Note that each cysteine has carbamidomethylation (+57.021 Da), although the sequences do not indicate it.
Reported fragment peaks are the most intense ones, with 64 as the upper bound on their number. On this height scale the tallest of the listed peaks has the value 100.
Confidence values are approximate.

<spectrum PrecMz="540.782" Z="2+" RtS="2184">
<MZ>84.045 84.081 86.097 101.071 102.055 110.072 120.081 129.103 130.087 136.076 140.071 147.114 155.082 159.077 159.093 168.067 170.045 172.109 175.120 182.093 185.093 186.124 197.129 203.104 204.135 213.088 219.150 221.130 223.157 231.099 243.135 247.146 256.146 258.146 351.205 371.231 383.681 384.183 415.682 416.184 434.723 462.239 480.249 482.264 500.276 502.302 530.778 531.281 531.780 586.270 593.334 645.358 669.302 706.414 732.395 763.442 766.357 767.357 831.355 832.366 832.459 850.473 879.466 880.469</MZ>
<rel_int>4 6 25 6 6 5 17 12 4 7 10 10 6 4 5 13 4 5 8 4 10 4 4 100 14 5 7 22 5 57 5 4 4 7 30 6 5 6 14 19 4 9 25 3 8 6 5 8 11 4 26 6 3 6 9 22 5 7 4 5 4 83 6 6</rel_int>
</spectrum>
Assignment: TESGLIEFGK (0.99)
Modifications: none
Calculated monoisotopic mass: 1079.5499 Da
Bond coverage: 8 of 9
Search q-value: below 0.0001
Residues whose order the peaks leave open: T1-E2
What each peak is: {"84.045": "Imm-E-H2O", "84.081": "Imm-K-NH3", "86.097": "Imm-L/I", "102.055": "Imm-E", "120.081": "Imm-F", "129.103": "y(1)-H2O", "130.087": "y(1)-NH3", "147.114": "y(1)", "186.124": "y(2)-H2O", "203.104": "a(2)", "204.135": "y(2)", "213.088": "b(2)-H2O", "231.099": "b(2)", "243.135": "int IE", "258.146": "int SGL", "351.205": "y(3)", "371.231": "int SGLI", "462.239": "y(4)-H2O", "480.249": "y(4)", "531.780": "precursor-H2O(2+)", "593.334": "y(5)", "706.414": "y(6)", "763.442": "y(7)", "832.459": "y(8)-H2O", "850.473": "y(8)"}

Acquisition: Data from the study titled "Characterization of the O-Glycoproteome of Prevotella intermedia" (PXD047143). The biological source of the sample is Prevotella intermedia ATCC 25611 = DSM 20706. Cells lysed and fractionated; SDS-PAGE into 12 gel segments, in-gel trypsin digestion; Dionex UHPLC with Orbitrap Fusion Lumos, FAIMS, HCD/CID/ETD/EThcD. Conditions of this sample: strain: ATCC 25611. Digestion was done with trypsin. Acquired on Orbitrap Fusion Lumos.